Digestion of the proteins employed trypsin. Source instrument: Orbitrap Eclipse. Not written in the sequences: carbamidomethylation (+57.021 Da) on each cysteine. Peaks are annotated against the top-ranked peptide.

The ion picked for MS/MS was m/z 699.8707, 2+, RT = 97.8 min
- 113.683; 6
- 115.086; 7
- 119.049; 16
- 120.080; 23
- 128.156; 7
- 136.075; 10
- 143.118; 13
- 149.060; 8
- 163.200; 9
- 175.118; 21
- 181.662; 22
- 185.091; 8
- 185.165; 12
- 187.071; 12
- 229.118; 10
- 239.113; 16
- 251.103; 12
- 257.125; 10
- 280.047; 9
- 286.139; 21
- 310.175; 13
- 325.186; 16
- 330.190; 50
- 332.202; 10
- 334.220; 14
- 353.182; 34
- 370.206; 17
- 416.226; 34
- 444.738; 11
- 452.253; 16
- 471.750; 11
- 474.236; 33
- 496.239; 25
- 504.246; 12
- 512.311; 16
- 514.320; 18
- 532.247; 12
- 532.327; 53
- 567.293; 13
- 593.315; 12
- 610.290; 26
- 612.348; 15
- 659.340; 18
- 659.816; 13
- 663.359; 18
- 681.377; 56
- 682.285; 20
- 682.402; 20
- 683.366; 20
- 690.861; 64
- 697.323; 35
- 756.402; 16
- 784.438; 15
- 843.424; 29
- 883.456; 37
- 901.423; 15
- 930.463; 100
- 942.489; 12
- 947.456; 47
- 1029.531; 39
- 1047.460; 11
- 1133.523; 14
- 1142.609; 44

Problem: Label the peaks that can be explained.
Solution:
mz,ion
175.118,y1 +R
416.226,y4 +PSG
612.348,y6 +PV
756.402,y8 +SG
843.424,y9 +S
930.463,y10 +S
1029.531,y11 +V
1142.609,y12 +L
257.125,b2 +QQ
370.206,b3 +L
239.113,b2-H2O
353.182,b3-NH3
452.253,b4-NH3
690.861,parent-H2O++

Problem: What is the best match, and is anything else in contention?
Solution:
1) QQLVSSSGPVPSGR (almost certain)

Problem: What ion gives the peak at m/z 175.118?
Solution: For m/z 175.118, the assignment is y1: the last residue (R), charge 1+.

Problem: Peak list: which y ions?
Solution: y1, y4, y6, y8, y9, y10, y11 and y12.

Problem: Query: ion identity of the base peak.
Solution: For m/z 930.463, the assignment is y10: the last 10 residues (SSSGPVPSGR), charge 1+.

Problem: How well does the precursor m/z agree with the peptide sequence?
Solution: m/z (calc) = 699.8704; error = +0.4 ppm.